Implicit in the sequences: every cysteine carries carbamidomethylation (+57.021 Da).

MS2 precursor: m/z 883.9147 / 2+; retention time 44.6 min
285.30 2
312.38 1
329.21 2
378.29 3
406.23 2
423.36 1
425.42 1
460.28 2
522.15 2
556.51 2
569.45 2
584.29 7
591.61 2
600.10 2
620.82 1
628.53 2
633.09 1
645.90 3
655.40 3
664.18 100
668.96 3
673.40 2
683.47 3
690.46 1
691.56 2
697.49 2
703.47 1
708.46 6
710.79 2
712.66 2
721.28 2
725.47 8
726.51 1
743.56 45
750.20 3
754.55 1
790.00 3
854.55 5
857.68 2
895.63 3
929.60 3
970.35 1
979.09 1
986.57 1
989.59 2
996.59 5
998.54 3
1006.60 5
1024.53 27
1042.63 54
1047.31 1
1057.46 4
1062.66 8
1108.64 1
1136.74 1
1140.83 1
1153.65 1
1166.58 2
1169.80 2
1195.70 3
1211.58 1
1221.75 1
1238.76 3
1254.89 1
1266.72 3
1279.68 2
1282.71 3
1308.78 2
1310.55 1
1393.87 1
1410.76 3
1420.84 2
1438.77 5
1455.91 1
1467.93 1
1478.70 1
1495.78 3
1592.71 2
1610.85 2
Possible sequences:
- GPNGDAGRP[+15.9949]GEP[+15.9949]GLMGPR [very likely]
Modified residues: oxidation on P9 and oxidation on P12; Organism: Homo sapiens; Neutral mass: 1765.815 Da
Peaks accounted for: {"664.18": "y13++", "1042.63": "y10", "743.56": "y7", "1024.53": "b11", "725.47": "b8", "708.46": "b8-NH3", "854.55": "y8-H2O", "1438.77": "b15", "1006.60": "b11-H2O", "996.59": "a11", "929.60": "y9", "1495.78": "b16", "895.63": "b10", "1238.76": "y12-NH3", "1410.76": "a15", "750.20": "y15++", "1279.68": "a14", "628.53": "y12++", "1420.84": "b15-H2O"}

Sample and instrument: The sample derives from Homo sapiens. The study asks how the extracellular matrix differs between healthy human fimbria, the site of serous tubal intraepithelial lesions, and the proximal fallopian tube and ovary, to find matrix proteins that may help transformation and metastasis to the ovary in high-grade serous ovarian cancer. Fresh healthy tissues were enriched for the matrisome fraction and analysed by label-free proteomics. The sample: material: ovary; clinical group: healthy; extract: ECM-enriched fraction. Proteins were cut into peptides with trypsin. The instrument in this experiment was Q Exactive. Fragments were measured at unit resolution, so match them within 0.5 m/z.